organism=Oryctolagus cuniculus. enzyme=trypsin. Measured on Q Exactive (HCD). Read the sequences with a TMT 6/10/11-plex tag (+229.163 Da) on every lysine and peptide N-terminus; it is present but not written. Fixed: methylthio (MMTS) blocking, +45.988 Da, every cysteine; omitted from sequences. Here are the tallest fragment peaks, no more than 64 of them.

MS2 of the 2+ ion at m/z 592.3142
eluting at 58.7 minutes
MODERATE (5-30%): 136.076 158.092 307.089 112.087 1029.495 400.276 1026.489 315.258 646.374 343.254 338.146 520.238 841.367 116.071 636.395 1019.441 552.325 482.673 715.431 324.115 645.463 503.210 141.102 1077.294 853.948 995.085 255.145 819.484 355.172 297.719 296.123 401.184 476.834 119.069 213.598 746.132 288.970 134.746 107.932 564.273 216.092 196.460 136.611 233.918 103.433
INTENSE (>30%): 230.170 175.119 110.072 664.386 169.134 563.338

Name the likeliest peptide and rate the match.
1) LGYTPVCR: near certain, 99%

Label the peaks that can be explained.
m/z 175.119: y1 +R
m/z 324.115: y2 +C
m/z 520.238: y4 +PV
m/z 841.367: y7 +GYT
m/z 343.254: b1 +L
m/z 400.276: b2 +G
m/z 563.338: b3 +Y
m/z 664.386: b4 +T
m/z 158.092: y1-NH3
m/z 307.089: y2-NH3
m/z 503.210: y4-NH3
m/z 646.374: b4-H2O
m/z 315.258: a1
m/z 636.395: a4
m/z 112.087: Imm-R-NH3
m/z 136.076: Imm-Y
m/z 230.170: tag ion

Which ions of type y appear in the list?
y1, y2, y4 and y7.